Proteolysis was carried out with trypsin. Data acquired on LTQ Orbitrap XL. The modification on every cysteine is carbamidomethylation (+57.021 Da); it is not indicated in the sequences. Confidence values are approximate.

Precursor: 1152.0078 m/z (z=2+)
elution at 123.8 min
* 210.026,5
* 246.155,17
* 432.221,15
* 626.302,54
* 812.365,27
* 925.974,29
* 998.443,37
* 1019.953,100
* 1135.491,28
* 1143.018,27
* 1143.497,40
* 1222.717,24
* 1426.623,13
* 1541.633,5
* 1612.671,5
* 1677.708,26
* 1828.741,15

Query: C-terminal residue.
R (arginine).

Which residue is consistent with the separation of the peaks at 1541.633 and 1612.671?
The gap equals 71.038 and corresponds to alanine (A), which has a residue mass of 71.037.

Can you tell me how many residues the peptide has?
20 amino acid residues.

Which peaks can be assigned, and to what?
246.155 -> y2+, 432.221 -> y4+, 626.302 -> y6+, 812.365 -> y8+, 998.443 -> y9+, 1135.491 -> y10+, 1426.623 -> y12+, 1541.633 -> y13+, 1612.671 -> y14+, 1828.741 -> y16+, 1019.953 -> y18++, 1677.708 -> b14+, 1143.018 -> p-H2O++, 1143.497 -> p-NH3++

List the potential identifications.
YTPISEADYQHWADGHGEAR
Confidence: 99%

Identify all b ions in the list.
b14.

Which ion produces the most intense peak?
What appears at m/z 1019.953 is y18++, namely the last 18 residues (PISEADYQHWADGHGEAR), charge 2+.